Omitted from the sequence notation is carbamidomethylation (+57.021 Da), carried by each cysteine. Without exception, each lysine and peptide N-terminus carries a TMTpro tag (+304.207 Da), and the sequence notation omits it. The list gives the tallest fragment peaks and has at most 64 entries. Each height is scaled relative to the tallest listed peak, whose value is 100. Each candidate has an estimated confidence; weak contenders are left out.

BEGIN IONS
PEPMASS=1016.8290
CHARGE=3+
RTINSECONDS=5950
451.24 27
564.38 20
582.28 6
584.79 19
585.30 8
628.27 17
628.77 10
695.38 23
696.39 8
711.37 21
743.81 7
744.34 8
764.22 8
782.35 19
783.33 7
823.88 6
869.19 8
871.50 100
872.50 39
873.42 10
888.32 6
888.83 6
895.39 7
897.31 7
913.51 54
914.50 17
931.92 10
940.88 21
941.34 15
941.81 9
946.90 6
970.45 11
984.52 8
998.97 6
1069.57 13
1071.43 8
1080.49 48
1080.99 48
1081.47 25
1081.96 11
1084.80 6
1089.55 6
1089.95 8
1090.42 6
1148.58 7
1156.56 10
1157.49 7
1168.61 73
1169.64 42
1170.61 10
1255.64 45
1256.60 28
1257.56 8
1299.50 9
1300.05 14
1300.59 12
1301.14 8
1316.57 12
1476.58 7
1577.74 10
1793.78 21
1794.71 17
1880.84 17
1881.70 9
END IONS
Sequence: NYLSMVGSCCTSESPTVCFLK [0.99]
Mods: only the fixed ones
Calculated monoisotopic mass: 3047.4722 Da
Error: -2.3 ppm
Matched intensity: 73%
Source protein: Vitamin D-binding protein (GC, F6WR51)
Protein's organism: Macaca mulatta
Residues whose order the peaks leave open: N1-Y2, V6-G7, S12-E13, P15-T16
Assignments: y1 (451.24), y2 (564.38), y3 (711.37), y4 (871.50), y5 (970.45), y7 (1168.61), y7(2+) (584.79), y8 (1255.64), y8(2+) (628.27), y13(2+) (946.90), b2 (582.28), b3 (695.38), b4 (782.35), b5 (913.51), b7 (1069.57), b8 (1156.56), b9 (1316.57), b10 (1476.58), b11 (1577.74), b13 (1793.78), b13(2+) (897.31), b14 (1880.84), b14(2+) (940.88), b17(2+) (1089.95), b20(2+) (1300.05), b5-H2O (895.39), b12-H2O(2+) (823.88), b13-H2O(2+) (888.32), b14-H2O(2+) (931.92), b17-H2O(2+) (1080.49), a6 (984.52), b3 M+1 (696.39), b4 M+1 (783.33), y4 M+1 (872.50), b5 M+1 (914.50), b8 M+1 (1157.49), y8 M+1 (1256.60), b13 M+1 (1794.71), b14 M+1 (1881.70)

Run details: The sample comes from Macaca mulatta. Sample details: run type: fraction series; material: seminal fluid; mixed conditions: pre-THC, moderate THC, heavy THC and post-discontinuation samples plus pooled reference. Proteins were subjected to digestion with trypsin. The experiment used Orbitrap Fusion as its mass spectrometer. Fragment masses are of low resolution, good to about 0.5 m/z.